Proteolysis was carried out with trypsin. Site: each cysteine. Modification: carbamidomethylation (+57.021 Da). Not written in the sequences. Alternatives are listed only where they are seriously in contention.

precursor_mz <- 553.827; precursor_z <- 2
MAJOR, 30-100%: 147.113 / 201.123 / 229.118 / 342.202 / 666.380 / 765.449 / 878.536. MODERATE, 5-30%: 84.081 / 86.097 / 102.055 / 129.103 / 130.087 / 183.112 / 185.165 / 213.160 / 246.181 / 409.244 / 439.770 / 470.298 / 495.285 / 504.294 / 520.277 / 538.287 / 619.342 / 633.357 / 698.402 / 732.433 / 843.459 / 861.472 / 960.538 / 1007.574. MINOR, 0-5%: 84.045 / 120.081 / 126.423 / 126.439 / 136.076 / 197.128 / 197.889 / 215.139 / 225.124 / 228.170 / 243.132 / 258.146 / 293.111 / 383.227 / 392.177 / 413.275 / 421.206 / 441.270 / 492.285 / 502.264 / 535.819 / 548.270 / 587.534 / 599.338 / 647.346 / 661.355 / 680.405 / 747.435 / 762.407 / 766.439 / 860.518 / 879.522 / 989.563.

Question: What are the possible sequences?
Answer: VELVKEYVK
Posterior probability: 99%

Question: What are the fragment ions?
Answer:
229.12	b2
878.54	y7
201.12	a2
666.38	y5
765.45	y6
147.11	y1
342.20	b3
129.10	y1-H2O
520.28	y4-H2O
439.77	y7²⁺
130.09	y1-NH3
84.08	Imm-K-NH3
538.29	y4
1007.57	y8
86.10	Imm-L/I
861.47	b7
504.29	y8²⁺
495.29	y8-H2O²⁺
409.24	y3
185.17	internal LV-CO
698.40	b6
960.54	b8
843.46	b7-H2O
102.06	Imm-E
213.16	internal LV
470.30	internal ELVK
246.18	y2
228.17	y2-H2O
441.27	b4
243.13	internal EL
136.08	Imm-Y
215.14	internal EL-CO
383.23	y6²⁺
989.56	y8-H2O
747.44	y6-H2O
860.52	y7-H2O
413.28	a4
293.11	internal EY
225.12	internal EL-H2O
421.21	internal KEY
84.05	Imm-E-H2O
258.15	internal KE